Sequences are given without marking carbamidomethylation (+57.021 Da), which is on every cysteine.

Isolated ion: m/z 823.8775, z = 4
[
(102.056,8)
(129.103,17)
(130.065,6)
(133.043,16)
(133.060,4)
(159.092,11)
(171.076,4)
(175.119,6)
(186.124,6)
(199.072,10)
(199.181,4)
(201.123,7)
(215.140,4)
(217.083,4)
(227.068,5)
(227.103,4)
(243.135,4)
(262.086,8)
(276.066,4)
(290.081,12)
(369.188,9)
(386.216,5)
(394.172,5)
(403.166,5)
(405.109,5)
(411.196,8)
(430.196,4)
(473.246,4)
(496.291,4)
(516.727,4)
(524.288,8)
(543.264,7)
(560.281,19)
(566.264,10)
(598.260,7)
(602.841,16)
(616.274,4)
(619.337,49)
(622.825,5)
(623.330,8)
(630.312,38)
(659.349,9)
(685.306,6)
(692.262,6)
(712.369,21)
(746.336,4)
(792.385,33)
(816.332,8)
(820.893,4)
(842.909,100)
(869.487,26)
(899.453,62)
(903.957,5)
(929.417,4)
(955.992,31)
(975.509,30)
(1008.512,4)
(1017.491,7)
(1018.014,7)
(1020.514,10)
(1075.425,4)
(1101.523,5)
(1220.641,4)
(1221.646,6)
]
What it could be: {"EDGKWSSSTDCELITCGEPRDPLVSSPNR": "99%"}
PTMs: only the fixed ones; Molecular formula: C135H214N40O52S2; Calculated monoisotopic mass: 3291.4772 Da; Share of listed intensity explained: 66%; Bonds covered: 15 of 28; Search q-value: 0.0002; Source protein: Complement factor H (LOC106595673, A0ABM3CBC1); Position in protein: 321-349; Measured neutral mass: 3291.481 Da
Peak labels: a1 at 102.06; immonium C(cam) at 133.04; immonium W at 159.09; y1 at 175.12; internal GK at 186.12; internal IT at 215.14; a2 at 217.08; b2-H2O at 227.07; internal EP at 227.10; internal EL at 243.14; internal TC at 262.09; internal DC at 276.07; internal CE at 290.08; y3-NH3 at 369.19; y3 at 386.22; internal CEL at 403.17; internal DCE at 405.11; b4 at 430.20; y4 at 473.25; y5 at 560.28; b5-H2O at 598.26; b5 at 616.27; y11++ at 619.34; y6 at 659.35; y13++ at 712.37; y14++ at 792.39; y15++ at 842.91; y8 at 869.49; y16++ at 899.45; y17++ at 955.99; y18++ at 1020.51; b10-H2O at 1075.43; y11-NH3 at 1220.64

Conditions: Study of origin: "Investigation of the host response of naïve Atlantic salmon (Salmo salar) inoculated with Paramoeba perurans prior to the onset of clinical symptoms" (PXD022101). Sample from Salmo salar. Sample conditions: material: blood serum. The proteins were cleaved with trypsin. Fragmentation by HCD; spectra measured on Q Exactive.